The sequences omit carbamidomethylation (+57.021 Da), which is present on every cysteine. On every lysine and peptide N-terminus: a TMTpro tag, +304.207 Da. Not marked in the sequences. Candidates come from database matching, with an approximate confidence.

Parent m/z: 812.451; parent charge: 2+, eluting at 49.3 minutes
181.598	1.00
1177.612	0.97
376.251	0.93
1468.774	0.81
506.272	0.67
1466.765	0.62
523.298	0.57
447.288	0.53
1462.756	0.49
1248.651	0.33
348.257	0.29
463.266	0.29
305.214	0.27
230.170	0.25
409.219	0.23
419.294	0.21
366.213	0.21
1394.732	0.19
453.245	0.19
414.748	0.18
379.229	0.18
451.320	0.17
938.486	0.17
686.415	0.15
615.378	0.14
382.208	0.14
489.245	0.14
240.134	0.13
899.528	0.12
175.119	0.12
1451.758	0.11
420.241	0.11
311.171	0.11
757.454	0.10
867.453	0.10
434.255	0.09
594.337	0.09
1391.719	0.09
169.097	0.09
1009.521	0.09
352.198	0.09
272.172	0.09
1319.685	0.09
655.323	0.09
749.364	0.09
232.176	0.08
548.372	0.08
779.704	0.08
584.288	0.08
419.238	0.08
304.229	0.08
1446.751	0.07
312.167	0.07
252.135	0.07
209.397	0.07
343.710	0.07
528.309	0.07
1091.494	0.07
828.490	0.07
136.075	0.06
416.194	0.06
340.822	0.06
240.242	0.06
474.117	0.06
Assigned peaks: 175.119 -> y(1), 272.172 -> y(2), 523.298 -> y(5), 594.337 -> y(6), 867.453 -> y(9), 938.486 -> y(10), 1009.521 -> y(11), 1177.612 -> y(13), 1248.651 -> y(14), 376.251 -> b(1), 447.288 -> b(2), 615.378 -> b(4), 686.415 -> b(5), 757.454 -> b(6), 828.490 -> b(7), 899.528 -> b(8), 312.167 -> y(3)-NH3, 409.219 -> y(4)-NH3, 506.272 -> y(5)-NH3, 348.257 -> a(1), 419.294 -> a(2), 169.097 -> internal AP, 240.134 -> internal APA, 252.135 -> internal PPG, 311.171 -> internal APAA, 382.208 -> internal PAAAA, 453.245 -> internal PAAAAA, 305.214 -> whole tag
Plausible peptides: {"AAPAAAAAMAPPGPR": 0.99}
Chemical formula: C65[13C]7H119N19[15N]2O19S
Cleavages seen: 11 of 14
Protein match: Dihydrolipoyllysine-residue acetyltransferase component of pyruvate dehydrogenase complex, mitochondrial (Dlat, Q8BMF4)
Protein positions: 392-406
Precursor neutral mass: 1622.887 Da

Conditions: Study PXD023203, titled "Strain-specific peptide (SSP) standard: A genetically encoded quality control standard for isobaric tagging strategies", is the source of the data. The sample was sourced from Mus musculus. Experimental condition: material: liver; mixed channels: liver from 8 mouse strains (129S1/SvImJ, A/J, C57BL/6J, CAST/EiJ, NOD/ShiLtJ, NZO/HlLtJ, PWK/PhJ, WSB/EiJ). The digest was prepared with trypsin. Run on Orbitrap Eclipse, fragmented with HCD.